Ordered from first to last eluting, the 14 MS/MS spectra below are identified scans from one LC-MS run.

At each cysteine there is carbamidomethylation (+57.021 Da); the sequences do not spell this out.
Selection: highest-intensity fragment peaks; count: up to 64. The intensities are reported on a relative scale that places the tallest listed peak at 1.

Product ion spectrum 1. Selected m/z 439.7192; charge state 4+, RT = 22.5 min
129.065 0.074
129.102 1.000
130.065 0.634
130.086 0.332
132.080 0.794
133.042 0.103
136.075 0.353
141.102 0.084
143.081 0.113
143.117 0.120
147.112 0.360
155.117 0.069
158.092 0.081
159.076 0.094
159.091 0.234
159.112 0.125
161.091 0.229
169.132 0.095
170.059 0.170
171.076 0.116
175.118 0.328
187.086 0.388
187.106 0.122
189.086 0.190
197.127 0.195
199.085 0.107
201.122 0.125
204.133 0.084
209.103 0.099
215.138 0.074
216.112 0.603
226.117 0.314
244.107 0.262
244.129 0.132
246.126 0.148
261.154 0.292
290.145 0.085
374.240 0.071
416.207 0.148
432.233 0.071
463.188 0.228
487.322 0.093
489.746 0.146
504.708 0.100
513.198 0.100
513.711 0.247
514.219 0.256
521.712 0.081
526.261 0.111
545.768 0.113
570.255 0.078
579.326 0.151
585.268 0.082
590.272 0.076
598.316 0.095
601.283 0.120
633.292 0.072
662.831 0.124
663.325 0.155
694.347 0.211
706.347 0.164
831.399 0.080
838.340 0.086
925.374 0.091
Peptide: GWTSEENRHGDLLNK (0.90)
Elemental formula: C74H114N24O26
Fragment assignments:
y(1)-18: 129.102
y(1)-17: 130.086
y(1): 147.112
imm(W): 159.091
a(2): 216.112
b(2): 244.107
y(2)-17: 244.129
y(2): 261.154
y(3): 374.240
y(4): 487.322
y(10)^2+: 598.316
y(11)^2+: 662.831
y(12)^2+: 706.347

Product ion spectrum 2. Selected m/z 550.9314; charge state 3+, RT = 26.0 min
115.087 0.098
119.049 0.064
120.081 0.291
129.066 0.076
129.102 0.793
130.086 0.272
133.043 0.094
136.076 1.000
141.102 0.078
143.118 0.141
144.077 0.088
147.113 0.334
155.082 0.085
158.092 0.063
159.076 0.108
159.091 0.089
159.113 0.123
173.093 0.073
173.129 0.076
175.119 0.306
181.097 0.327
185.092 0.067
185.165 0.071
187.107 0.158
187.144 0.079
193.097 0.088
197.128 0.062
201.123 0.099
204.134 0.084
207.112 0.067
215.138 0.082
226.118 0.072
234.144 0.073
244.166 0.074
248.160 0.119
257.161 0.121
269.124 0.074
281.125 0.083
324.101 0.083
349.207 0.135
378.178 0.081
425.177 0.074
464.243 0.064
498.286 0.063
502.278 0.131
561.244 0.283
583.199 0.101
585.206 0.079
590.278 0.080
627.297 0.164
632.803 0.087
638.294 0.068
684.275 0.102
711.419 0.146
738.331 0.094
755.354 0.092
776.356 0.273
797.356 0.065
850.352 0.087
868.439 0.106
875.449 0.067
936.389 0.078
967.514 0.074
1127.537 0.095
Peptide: VSAEHCVLQYDTTK (0.99)
Elemental formula: C70H111N19O25S | Taxon: Phaeodactylum tricornutum
Fragment assignments:
y(1)-18: 129.102
y(1)-17: 130.086
imm(C(cam)): 133.043
imm(Y): 136.076
y(1): 147.113
a(2): 159.113
b(2): 187.107
y(2): 248.160
y(3): 349.207
y(6)^2+: 378.178
SAEH internal: 425.177
y(5): 627.297
y(10)^2+: 632.803
b(6): 684.275
y(6)-17: 738.331
y(6): 755.354
y(13)^2+: 776.356
y(7): 868.439
y(8): 967.514
y(9): 1127.537

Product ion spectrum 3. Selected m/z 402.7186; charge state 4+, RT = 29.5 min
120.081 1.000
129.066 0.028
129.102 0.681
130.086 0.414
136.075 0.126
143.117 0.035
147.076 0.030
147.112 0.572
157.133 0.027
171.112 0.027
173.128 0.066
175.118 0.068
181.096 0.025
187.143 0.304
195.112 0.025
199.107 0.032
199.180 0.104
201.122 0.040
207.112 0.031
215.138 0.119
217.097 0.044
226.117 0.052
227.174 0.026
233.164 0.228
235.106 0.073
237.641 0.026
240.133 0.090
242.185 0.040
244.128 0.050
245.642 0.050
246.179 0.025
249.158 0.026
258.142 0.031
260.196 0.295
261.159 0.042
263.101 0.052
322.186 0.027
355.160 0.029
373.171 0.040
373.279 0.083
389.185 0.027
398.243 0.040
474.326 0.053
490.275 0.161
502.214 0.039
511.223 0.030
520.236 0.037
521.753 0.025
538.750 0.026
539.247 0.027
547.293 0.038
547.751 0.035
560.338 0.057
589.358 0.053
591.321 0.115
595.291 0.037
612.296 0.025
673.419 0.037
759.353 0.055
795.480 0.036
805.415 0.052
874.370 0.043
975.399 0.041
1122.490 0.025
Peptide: LFDKEKEEDTLIK (0.99)
Elemental formula: C72H118N16O25 | Taxon: Phaeodactylum tricornutum
Fragment assignments:
imm(F): 120.081
y(1)-18: 129.102
y(1)-17: 130.086
y(1): 147.112
y(3)^2+: 187.143
LI-28 internal: 199.180
TL internal: 215.138
LI internal: 227.174
a(2): 233.164
FD-28 internal: 235.106
KE-18 internal: 240.133
y(2)-18: 242.185
b(4)-17^2+: 244.128
KE internal: 258.142
y(2): 260.196
b(2): 261.159
FD internal: 263.101
DKE-18 internal: 355.160
DKE internal: 373.171
y(3): 373.279
y(4): 474.326
KEED internal: 502.214
FDKE internal: 520.236
y(5): 589.358

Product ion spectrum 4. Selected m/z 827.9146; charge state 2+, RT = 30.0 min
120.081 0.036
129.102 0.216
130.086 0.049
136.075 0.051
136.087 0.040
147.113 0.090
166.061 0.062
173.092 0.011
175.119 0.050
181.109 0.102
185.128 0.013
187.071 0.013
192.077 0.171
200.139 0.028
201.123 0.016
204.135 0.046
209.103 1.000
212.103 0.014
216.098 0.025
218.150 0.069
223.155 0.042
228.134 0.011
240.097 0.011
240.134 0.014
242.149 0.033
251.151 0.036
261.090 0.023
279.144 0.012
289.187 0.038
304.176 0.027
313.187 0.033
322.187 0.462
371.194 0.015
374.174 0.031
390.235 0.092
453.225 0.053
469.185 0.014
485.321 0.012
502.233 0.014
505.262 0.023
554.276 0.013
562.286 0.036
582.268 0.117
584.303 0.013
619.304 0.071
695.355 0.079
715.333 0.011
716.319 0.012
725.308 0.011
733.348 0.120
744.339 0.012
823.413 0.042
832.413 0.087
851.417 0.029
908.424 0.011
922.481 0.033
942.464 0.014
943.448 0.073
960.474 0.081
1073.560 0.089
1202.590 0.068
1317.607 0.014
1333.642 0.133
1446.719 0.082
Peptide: AHIMEIQVNGGDTAAK (0.99)
Elemental formula: C69H115N21O24S | Taxon: Phaeodactylum tricornutum
Fragment assignments:
y(1)-18: 129.102
y(1)-17: 130.086
y(1): 147.113
TA internal: 173.092
a(2): 181.109
y(2)-18: 200.139
y(2)-17: 201.123
b(2): 209.103
y(2): 218.150
HI-28 internal: 223.155
QV internal: 228.134
IQ internal: 242.149
HI internal: 251.151
ME internal: 261.090
y(3): 289.187
b(3)-18: 304.176
b(3): 322.187
EIQ internal: 371.194
IME internal: 374.174
y(4): 390.235
b(4): 453.225
MEIQ internal: 502.233
y(5): 505.262
a(5): 554.276
y(6): 562.286
b(5): 582.268
y(7): 619.304
b(6): 695.355
y(8)-18: 715.333
y(8)-17: 716.319
y(8): 733.348
b(7): 823.413
y(9): 832.413
b(8): 922.481
y(10)-18: 942.464
y(10)-17: 943.448
y(10): 960.474
y(11): 1073.560
y(12): 1202.590
y(13): 1333.642
y(14): 1446.719

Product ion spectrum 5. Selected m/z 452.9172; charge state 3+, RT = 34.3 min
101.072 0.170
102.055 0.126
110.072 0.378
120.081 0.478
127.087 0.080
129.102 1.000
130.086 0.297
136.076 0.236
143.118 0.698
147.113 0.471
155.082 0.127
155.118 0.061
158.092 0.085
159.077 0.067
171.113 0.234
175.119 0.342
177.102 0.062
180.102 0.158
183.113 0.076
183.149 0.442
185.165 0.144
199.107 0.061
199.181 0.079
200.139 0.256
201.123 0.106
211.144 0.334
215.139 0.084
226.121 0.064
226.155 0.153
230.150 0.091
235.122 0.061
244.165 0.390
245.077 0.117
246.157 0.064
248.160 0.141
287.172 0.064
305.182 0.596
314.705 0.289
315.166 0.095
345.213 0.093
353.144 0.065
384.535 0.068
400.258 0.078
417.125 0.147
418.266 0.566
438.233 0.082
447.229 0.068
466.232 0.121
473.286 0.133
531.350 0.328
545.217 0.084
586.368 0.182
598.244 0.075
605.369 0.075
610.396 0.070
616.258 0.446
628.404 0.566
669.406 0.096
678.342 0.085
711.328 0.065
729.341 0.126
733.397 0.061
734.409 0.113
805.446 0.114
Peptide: AKDEGDLPLIGTK (0.99)
Elemental formula: C59H101N15O21 | Taxon: Phaeodactylum tricornutum
Fragment assignments:
imm(E): 102.055
y(1)-18: 129.102
y(1)-17: 130.086
y(1): 147.113
b(2)-17: 183.113
b(2): 200.139
y(4)-17^2+: 201.123
y(2)-18: 230.150
y(2): 248.160
a(3): 287.172
y(3): 305.182
y(6)^2+: 314.705
b(3): 315.166
y(4)-18: 400.258
DEGD internal: 417.125
y(4): 418.266
y(5): 531.350
b(6)-18: 598.244
y(6)-18: 610.396
b(6): 616.258
y(6): 628.404
b(7)-18: 711.328
b(7): 729.341
Another precursor seems to contribute: VAEFLTPK (2+), giving b(2) 171.113, y(2) 244.165, y(3) 345.213, y(5) 605.369, y(6) 734.409, y(7) 805.446

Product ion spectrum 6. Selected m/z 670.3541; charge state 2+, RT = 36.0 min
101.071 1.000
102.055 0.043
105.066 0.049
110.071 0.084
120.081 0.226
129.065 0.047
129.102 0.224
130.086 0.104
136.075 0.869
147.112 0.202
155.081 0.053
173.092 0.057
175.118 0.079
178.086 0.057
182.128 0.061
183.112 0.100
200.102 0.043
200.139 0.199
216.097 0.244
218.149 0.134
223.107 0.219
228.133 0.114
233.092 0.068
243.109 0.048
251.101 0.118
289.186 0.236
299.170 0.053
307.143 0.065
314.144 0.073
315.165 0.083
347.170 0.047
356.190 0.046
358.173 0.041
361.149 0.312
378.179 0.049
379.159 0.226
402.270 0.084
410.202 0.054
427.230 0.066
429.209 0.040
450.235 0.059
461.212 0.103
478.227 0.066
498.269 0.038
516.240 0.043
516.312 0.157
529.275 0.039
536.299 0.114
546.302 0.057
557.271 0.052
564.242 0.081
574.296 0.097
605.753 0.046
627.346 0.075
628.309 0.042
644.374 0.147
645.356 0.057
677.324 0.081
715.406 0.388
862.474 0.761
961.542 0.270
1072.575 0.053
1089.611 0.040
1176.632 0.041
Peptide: YSQVFAQNIAAK (0.99)
Elemental formula: C61H94N16O18 | Taxon: Phaeodactylum tricornutum
Fragment assignments:
imm(Q): 101.071
imm(F): 120.081
y(1)-18: 129.102
y(1)-17: 130.086
imm(Y): 136.075
y(1): 147.112
AQ internal: 200.102
y(2)-18: 200.139
SQ internal: 216.097
y(2): 218.149
a(2): 223.107
QV internal: 228.133
b(2)-18: 233.092
QN internal: 243.109
b(2): 251.101
y(3): 289.186
NIA internal: 299.170
AQN internal: 314.144
SQV internal: 315.165
FAQ internal: 347.170
QNI internal: 356.190
b(3)-18: 361.149
b(3): 379.159
y(4): 402.270
AQNI internal: 427.230
a(4): 450.235
FAQN internal: 461.212
b(4): 478.227
y(5): 516.312
y(6)-17: 627.346
y(6): 644.374
y(7): 715.406
y(8): 862.474
y(9): 961.542
y(10)-17: 1072.575
y(11): 1176.632

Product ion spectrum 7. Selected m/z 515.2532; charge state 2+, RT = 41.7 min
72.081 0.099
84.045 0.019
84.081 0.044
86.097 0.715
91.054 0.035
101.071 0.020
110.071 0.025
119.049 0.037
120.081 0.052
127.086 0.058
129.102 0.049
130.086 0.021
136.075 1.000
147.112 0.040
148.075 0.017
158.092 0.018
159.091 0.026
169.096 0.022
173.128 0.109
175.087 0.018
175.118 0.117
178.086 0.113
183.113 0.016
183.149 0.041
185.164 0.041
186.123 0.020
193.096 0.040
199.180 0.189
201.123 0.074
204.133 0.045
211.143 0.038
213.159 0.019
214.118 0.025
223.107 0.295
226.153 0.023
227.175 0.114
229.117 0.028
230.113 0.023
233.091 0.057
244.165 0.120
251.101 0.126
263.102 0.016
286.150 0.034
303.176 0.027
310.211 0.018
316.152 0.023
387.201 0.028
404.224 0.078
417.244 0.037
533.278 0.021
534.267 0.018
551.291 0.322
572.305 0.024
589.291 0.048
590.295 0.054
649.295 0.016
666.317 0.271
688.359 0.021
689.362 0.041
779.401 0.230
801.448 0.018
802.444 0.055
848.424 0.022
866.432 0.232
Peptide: YSLDFTQR (0.99)
Elemental formula: C46H68N12O15 | Taxon: Phaeodactylum tricornutum
Fragment assignments:
imm(Q-17): 84.045
imm(L/I): 86.097
imm(Q): 101.071
imm(F): 120.081
imm(Y): 136.075
y(1)-17: 158.092
SL-28 internal: 173.128
y(1): 175.118
SL-18 internal: 183.113
SL internal: 201.123
a(2): 223.107
LD internal: 229.117
TQ internal: 230.113
b(2)-18: 233.091
b(2): 251.101
DF internal: 263.102
y(2)-17: 286.150
y(2): 303.176
SLD internal: 316.152
y(3)-17: 387.201
y(3): 404.224
y(4)-18: 533.278
y(4)-17: 534.267
y(4): 551.291
y(5)-17: 649.295
y(5): 666.317
y(6): 779.401
y(7)-18: 848.424
y(7): 866.432
Another precursor seems to contribute: LILVGDGGVGK (2+), giving y(1) 147.112, y(2) 204.133, b(2) 227.175, y(5) 417.244, y(7) 589.291, y(8) 688.359, y(9) 801.448

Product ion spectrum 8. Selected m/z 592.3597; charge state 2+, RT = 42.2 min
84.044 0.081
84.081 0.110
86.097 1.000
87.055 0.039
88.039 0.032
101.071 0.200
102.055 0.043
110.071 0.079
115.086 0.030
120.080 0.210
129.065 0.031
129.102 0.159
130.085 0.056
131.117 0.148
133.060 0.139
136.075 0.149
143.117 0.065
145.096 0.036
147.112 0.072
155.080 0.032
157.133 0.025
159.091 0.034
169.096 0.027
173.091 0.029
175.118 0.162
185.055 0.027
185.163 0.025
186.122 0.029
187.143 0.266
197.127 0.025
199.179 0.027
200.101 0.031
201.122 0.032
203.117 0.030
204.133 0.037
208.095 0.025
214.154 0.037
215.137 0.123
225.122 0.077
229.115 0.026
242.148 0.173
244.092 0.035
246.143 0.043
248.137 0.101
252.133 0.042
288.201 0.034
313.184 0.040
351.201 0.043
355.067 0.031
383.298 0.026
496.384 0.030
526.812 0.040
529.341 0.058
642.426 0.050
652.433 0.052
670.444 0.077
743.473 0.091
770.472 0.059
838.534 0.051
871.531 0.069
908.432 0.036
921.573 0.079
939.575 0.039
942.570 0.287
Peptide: IQAQTIQILR (0.99)
Elemental formula: C52H94N16O15 | Taxon: Phaeodactylum tricornutum
Fragment assignments:
imm(Q-17): 84.044
imm(L/I): 86.097
imm(Q): 101.071
y(1): 175.118
a(2): 214.154
b(2)-17: 225.122
b(2): 242.148
y(2): 288.201
b(3): 313.184
y(9)-18^2+: 526.812
y(4): 529.341
y(5): 642.426
y(6): 743.473
y(7): 871.531
y(8): 942.570

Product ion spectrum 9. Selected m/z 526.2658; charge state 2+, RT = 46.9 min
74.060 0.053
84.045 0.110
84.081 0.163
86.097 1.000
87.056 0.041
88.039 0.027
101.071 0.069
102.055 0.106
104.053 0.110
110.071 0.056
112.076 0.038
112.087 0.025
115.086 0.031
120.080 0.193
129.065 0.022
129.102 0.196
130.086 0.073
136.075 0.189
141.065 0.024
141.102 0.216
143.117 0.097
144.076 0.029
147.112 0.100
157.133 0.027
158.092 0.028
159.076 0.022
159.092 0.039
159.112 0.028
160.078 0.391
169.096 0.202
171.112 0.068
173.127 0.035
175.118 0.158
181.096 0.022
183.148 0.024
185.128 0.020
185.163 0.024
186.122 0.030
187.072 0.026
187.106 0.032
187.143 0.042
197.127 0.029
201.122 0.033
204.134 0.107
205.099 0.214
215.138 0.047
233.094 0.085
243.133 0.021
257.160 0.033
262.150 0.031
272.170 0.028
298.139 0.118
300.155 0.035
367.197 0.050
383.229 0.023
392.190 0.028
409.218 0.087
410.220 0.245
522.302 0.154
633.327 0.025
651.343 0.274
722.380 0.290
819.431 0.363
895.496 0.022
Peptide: MTPAEIFSR (0.99)
Elemental formula: C46H74N12O14S | Taxon: Phaeodactylum tricornutum
Fragment assignments:
imm(T): 74.060
imm(E-18): 84.045
imm(L/I): 86.097
imm(E): 102.055
imm(M): 104.053
imm(R-17): 112.087
imm(F): 120.080
PA-28 internal: 141.102
y(1)-17: 158.092
PA internal: 169.096
y(1): 175.118
a(2): 205.099
EI-28 internal: 215.138
b(2): 233.094
EI internal: 243.133
y(2): 262.150
PAE internal: 298.139
y(3)-17: 392.190
y(3): 409.218
y(7)^2+: 410.220
y(4): 522.302
y(5)-18: 633.327
y(5): 651.343
y(6): 722.380
y(7): 819.431

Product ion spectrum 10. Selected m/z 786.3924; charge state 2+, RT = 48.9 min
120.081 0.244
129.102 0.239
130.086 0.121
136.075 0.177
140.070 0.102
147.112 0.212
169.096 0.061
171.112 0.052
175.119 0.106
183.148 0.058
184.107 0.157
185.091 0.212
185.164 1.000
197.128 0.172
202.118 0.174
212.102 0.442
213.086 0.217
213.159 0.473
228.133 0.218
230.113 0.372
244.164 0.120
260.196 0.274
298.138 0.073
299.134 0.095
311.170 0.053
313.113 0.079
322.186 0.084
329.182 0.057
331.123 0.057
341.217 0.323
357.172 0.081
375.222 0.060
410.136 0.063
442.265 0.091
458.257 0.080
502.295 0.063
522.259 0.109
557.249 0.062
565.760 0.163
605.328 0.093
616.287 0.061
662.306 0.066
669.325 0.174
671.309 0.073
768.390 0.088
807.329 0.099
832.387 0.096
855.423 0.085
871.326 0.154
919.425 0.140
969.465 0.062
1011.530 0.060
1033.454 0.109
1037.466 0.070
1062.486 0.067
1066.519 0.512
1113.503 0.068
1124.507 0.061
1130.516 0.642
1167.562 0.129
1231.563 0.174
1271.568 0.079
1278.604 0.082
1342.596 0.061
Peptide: LVQTPNSYFM(ox)DIK (0.99)
Elemental formula: C71H110N16O22S | Taxon: Phaeodactylum tricornutum
Fragment assignments:
imm(F): 120.081
y(1)-18: 129.102
y(1)-17: 130.086
imm(Y): 136.075
y(1): 147.112
PN-28 internal: 184.107
a(2): 185.164
QT-28 internal: 202.118
PN internal: 212.102
b(2): 213.159
VQ internal: 228.133
QT internal: 230.113
y(2): 260.196
PNS internal: 299.134
VQT-18 internal: 311.170
VQT internal: 329.182
b(3): 341.217
y(3): 375.222
FM(ox)D internal: 410.136
b(4): 442.265
y(4)-64: 458.257
y(4): 522.259
y(9)-17^2+: 557.249
y(9)^2+: 565.760
y(5)-64: 605.328
y(10)^2+: 616.287
y(5): 669.325
y(11)-18^2+: 671.309
y(6)-64: 768.390
y(6): 832.387
y(7)-64: 855.423
y(7): 919.425
y(8)-64: 969.465
y(8): 1033.454
y(9)-64: 1066.519
y(9): 1130.516
y(10)-64: 1167.562
y(10): 1231.563
y(11)-17: 1342.596

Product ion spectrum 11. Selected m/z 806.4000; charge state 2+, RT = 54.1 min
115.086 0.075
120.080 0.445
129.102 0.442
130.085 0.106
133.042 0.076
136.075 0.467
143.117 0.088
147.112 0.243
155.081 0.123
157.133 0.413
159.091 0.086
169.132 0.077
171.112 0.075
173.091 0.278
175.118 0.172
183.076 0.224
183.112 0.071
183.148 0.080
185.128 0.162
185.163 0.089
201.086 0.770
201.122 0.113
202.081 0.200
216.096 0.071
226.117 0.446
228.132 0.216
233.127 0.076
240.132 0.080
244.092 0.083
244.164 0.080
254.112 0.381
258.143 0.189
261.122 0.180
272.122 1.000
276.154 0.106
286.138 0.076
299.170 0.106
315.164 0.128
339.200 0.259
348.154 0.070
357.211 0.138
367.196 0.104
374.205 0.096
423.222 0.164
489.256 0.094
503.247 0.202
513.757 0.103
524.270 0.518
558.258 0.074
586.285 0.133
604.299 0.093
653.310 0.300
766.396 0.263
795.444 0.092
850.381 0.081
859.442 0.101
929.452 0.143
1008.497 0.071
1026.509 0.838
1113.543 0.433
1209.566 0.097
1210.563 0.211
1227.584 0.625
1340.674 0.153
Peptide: EAAINSPYLETFEK (0.99)
Elemental formula: C73H110N16O25 | Taxon: Phaeodactylum tricornutum
Fragment assignments:
imm(F): 120.080
y(1)-18: 129.102
y(1)-17: 130.085
imm(Y): 136.075
y(1): 147.112
AI-28 internal: 157.133
a(2): 173.091
b(2)-18: 183.076
AI internal: 185.128
b(2): 201.086
NS internal: 202.081
IN internal: 228.132
PY-28 internal: 233.127
b(3)-18: 254.112
y(2)-18: 258.143
PY internal: 261.122
b(3): 272.122
y(2): 276.154
AIN internal: 299.170
INS internal: 315.164
SPY internal: 348.154
b(4)-18: 367.196
PYL internal: 374.205
y(3): 423.222
PYLE internal: 503.247
y(8)^2+: 513.757
y(4): 524.270
b(6): 586.285
PYLET internal: 604.299
y(5): 653.310
y(6): 766.396
y(7): 929.452
y(8)-18: 1008.497
y(8): 1026.509
y(9): 1113.543
y(10)-18: 1209.566
y(10)-17: 1210.563
y(10): 1227.584
y(11): 1340.674

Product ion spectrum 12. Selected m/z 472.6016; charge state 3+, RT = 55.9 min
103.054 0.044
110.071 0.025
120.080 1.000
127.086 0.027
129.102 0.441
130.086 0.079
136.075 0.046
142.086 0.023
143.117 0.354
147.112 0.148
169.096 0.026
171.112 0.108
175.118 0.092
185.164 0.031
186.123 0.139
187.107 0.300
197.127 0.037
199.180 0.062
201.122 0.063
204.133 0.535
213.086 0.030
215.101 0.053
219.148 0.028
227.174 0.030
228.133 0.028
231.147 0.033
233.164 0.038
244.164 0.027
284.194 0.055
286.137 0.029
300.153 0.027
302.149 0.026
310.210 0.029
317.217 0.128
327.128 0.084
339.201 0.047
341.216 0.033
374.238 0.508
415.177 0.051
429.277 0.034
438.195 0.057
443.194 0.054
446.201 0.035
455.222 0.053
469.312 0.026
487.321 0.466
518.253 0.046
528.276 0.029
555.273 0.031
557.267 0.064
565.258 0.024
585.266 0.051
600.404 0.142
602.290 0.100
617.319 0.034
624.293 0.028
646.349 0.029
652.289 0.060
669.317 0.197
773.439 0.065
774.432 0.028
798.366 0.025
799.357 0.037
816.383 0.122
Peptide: DVKPDNFLIGLGK (0.99)
Elemental formula: C65H106N16O19
Fragment assignments:
imm(F): 120.080
y(1)-18: 129.102
y(1)-17: 130.086
IG-28 internal: 143.117
y(1): 147.112
IG internal: 171.112
y(2)-18: 186.123
a(2): 187.107
LI-28 internal: 199.180
y(2): 204.133
PD internal: 213.086
b(2): 215.101
LI internal: 227.174
GLG internal: 228.133
y(5)^2+: 244.164
LIG internal: 284.194
y(3): 317.217
PDN internal: 327.128
IGLG internal: 341.216
y(4): 374.238
KPDN internal: 455.222
y(5): 487.321
b(5): 555.273
y(6): 600.404
b(6)-17: 652.289
b(6): 669.317
b(7)-18: 798.366
b(7)-17: 799.357
b(7): 816.383

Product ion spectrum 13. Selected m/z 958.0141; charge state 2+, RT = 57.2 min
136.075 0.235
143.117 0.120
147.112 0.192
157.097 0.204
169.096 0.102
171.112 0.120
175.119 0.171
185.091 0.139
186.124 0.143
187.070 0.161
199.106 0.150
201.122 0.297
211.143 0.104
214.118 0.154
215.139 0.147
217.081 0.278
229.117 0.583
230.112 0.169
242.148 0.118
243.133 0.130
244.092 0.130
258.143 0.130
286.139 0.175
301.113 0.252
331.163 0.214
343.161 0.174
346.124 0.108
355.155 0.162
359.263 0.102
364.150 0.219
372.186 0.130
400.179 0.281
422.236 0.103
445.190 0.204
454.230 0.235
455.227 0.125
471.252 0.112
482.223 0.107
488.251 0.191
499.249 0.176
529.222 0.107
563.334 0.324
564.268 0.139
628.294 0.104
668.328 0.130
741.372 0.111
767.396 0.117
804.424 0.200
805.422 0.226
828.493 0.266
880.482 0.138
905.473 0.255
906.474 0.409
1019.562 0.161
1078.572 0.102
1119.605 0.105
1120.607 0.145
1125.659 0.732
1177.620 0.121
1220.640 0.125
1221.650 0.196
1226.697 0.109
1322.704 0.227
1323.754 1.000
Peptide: VETDFPTPSLGANQVIVK (0.90)
Elemental formula: C86H139N21O28 | Taxon: Phaeodactylum tricornutum
Fragment assignments:
y(1): 147.112
a(2): 201.122
b(2): 229.117
LGA internal: 242.148
SLG internal: 258.143
TPS internal: 286.139
ETD internal: 346.124
y(3): 359.263
TDF internal: 364.150
b(4): 445.190
y(11)^2+: 563.334
y(8): 828.493
y(11): 1125.659
y(12): 1226.697
y(13): 1323.754

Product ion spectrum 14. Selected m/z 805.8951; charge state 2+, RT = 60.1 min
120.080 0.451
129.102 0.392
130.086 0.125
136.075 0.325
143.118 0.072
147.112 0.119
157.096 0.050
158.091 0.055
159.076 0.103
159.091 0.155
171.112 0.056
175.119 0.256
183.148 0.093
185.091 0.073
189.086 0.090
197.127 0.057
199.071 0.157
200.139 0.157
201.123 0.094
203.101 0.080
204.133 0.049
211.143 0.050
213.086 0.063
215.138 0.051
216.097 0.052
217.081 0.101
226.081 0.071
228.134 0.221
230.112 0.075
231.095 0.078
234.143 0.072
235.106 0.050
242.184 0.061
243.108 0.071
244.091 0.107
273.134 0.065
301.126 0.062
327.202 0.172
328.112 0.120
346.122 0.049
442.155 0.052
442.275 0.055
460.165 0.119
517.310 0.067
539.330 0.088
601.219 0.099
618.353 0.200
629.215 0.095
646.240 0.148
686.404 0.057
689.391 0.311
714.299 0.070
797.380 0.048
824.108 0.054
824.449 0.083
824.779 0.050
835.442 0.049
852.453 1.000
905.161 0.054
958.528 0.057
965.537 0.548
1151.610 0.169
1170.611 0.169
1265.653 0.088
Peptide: DTENWIYATQTLR (0.99)
Elemental formula: C71H107N19O24 | Taxon: Phaeodactylum tricornutum
Fragment assignments:
imm(Y): 136.075
y(1)-17: 158.091
imm(W): 159.091
y(1): 175.119
a(2): 189.086
TL-18 internal: 197.127
b(2)-18: 199.071
TE-28 internal: 203.101
TE-18 internal: 213.086
TL internal: 215.138
EN-28 internal: 216.097
b(2): 217.081
EN-18 internal: 226.081
TQ internal: 230.112
TE internal: 231.095
YA internal: 235.106
EN internal: 244.091
NW-28 internal: 273.134
NW internal: 301.126
b(3)-18: 328.112
b(3): 346.122
b(4)-18: 442.155
b(4): 460.165
y(4): 517.310
y(5): 618.353
b(5)-17: 629.215
b(5): 646.240
y(6): 689.391
precursor-17^2+: 797.380
y(7): 852.453
y(8): 965.537
y(9): 1151.610
y(10): 1265.653

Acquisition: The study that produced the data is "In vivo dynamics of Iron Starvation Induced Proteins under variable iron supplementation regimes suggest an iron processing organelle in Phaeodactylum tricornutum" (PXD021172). Species sampled: Phaeodactylum tricornutum. Sample details: material: cells. The proteins had been digested by trypsin. MS/MS acquired on Q Exactive Plus.